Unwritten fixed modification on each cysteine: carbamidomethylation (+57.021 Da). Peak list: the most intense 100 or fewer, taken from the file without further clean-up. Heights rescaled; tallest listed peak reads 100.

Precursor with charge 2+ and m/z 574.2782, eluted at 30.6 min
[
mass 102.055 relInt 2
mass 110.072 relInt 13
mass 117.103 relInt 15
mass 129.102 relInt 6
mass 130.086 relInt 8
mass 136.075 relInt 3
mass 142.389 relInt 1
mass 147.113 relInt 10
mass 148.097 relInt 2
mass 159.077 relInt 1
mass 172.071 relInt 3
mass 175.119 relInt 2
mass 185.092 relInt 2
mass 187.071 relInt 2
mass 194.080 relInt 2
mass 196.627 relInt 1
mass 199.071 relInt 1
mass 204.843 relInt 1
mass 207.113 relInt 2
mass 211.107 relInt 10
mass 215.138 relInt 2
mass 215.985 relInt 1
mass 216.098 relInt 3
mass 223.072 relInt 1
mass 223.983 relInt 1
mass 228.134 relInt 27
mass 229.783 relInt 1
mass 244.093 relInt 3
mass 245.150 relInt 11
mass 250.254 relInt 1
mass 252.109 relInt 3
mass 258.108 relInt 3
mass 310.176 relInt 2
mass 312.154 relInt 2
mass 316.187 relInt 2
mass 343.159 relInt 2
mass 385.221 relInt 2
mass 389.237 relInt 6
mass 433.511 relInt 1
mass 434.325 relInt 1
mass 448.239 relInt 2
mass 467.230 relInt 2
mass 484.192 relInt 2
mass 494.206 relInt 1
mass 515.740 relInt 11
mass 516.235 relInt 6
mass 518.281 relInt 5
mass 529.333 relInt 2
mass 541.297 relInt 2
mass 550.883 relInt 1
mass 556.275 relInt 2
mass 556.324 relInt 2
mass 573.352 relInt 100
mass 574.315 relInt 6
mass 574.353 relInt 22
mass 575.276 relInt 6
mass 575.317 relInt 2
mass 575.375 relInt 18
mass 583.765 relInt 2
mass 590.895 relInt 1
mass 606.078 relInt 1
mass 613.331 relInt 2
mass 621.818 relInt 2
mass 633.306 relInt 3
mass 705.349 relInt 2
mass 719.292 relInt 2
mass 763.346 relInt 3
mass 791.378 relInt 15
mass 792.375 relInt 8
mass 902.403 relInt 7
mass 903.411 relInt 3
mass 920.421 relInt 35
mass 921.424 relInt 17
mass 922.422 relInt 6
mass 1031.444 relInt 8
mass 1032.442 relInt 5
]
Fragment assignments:
y1 +K	147.113
y3 +LQ(+0.98)	389.237
y4 +E	518.281
y5 +D	633.306
y7 +SA	791.378
y8 +E	920.421
b2 +VQ	228.134
y1-H2O	129.102
y1-NH3	130.086
y8-H2O	902.403
y9-NH3	1031.444
y9-H2O^2	515.740
b2-NH3	211.107
internal SA	159.077
internal AD	187.071
internal QE	258.108
imm E	102.055
y7 iso1	792.375
y8-H2O iso1	903.411
y8 iso1	921.424
y8 iso2	922.422
y9-NH3 iso1	1032.442
Matches:
1. VQESADELQ(+0.98)K - 0.99
Modifications: deamidation on Q9
Molecular formula: C47H78N12O21
Theoretical neutral mass: 1146.5404 Da
Error: +1.2 ppm
Matched intensity: 41%
Cleavages seen: 6 of 9
Residues the ladder does not order: V1-Q2, S4-A5, L8-Q9

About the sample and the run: The sample was sourced from Homo sapiens. The sample: strain: Kit225; material: T-cells; silac mix: unstimulated (light), IL-2 5 min (medium), IL-15 5 min (heavy); method: triple SILAC, Q Exactive; extract: phosphotyrosine immunoprecipitation. Peptides were generated by digestion with trypsin. The peptide ions were fragmented by HCD.